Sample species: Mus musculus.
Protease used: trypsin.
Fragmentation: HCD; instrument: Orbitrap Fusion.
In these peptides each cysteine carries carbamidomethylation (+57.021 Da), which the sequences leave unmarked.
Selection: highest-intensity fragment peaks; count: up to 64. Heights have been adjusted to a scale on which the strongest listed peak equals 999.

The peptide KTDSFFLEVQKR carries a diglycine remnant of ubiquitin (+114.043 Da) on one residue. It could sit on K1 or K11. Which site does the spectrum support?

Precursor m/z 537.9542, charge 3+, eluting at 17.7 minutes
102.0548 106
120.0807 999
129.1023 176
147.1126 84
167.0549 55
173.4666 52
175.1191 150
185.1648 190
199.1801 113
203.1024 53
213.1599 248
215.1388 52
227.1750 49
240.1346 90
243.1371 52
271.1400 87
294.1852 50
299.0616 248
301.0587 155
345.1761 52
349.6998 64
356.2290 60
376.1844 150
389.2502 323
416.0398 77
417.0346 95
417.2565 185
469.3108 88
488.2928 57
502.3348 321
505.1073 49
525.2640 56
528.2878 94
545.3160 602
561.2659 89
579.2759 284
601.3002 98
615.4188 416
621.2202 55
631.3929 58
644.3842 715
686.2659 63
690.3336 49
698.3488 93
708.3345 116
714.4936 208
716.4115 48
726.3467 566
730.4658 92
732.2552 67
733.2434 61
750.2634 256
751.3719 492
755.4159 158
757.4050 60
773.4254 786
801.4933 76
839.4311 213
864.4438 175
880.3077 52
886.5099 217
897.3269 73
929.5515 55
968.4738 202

Result: site K11, KTDSFFLEVQK[GG]R. Putting the modification on K11 matches y(3) at 545.3160, y(4) at 644.3842 and y(5) at 773.4254; putting it on K1 does not.

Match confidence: very strong, 99%
Annotation: 175.1191: y(1) | 417.2565: y(2) | 545.3160: y(3) | 644.3842: y(4) | 773.4254: y(5) | 886.5099: y(6) | 345.1761: b(3) | 579.2759: b(5) | 726.3467: b(6) | 839.4311: b(7) | 968.4738: b(8) | 528.2878: y(3)-NH3 | 755.4159: y(5)-H2O | 561.2659: b(5)-H2O | 708.3345: b(6)-H2O | 525.2640: b(9)-H2O++ | 698.3488: a(6) | 102.0548: Imm-E | 120.0807: Imm-F